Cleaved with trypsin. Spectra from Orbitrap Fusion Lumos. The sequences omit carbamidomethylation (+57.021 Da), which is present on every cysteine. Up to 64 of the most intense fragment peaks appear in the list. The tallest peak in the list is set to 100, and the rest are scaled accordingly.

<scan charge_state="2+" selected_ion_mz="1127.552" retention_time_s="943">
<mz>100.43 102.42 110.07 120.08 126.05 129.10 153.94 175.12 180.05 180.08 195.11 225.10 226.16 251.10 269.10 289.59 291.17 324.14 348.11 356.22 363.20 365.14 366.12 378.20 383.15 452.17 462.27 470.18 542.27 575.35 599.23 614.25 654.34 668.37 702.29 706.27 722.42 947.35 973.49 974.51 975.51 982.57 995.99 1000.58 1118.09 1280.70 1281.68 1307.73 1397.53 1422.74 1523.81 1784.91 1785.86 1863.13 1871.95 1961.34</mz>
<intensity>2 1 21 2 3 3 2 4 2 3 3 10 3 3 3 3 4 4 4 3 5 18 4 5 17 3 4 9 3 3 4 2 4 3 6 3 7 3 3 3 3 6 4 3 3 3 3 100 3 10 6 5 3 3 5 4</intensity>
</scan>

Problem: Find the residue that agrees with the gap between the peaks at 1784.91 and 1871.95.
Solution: Here the gap is 87.04, a match for serine (S) with its residue mass of 87.03.

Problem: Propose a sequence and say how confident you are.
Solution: NMHSFNTDPEVFIFLVSTR
Confidence: almost certain, 99%

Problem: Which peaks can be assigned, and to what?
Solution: 175.12: y_1; 363.20: y_3; 462.27: y_4; 575.35: y_5; 722.42: y_6; 982.57: y_8; 1307.73: y_11; 1422.74: y_12; 1523.81: y_13; 1784.91: y_15; 1871.95: y_16; 383.15: b_3; 470.18: b_4; 947.35: b_8; 995.99: y_17-H2O++; 365.14: b_3-H2O; 366.12: b_3-NH3; 452.17: b_4-H2O; 599.23: b_5-H2O; 225.10: int. HS; 269.10: int. MH; 110.07: Imm-H; 120.08: Imm-F

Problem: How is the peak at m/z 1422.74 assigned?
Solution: What appears at m/z 1422.74 is y_12, namely the last 12 residues (DPEVFIFLVSTR), charge 1+.